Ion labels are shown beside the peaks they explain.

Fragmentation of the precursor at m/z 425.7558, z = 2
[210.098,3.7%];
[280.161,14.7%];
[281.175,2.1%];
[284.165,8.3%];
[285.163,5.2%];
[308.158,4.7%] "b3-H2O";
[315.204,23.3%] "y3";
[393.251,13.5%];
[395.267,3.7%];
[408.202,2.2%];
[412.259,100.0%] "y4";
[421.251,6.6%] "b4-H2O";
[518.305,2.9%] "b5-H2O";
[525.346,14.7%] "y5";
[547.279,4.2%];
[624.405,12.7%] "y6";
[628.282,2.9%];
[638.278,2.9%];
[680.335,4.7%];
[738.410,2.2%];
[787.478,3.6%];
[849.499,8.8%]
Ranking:
* EPVLPPAK (0.99)
Modifications: none; Elemental formula: C40H67N9O11; Monoisotopic mass: 849.4960 Da; Precursor mass error: +1.2 ppm; Bond coverage: 4 of 7; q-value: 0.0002

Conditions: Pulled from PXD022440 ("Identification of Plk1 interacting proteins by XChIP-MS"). Taxonomy: Xenopus laevis. Conditions of this sample: material: chromatin immunoprecipitate from sperm nuclei replicated in egg extract; extract: formaldehyde cross-linked chromatin immunoprecipitation, in-gel tryptic digest. Digestion protease: trypsin. Instrument = TripleTOF 4600.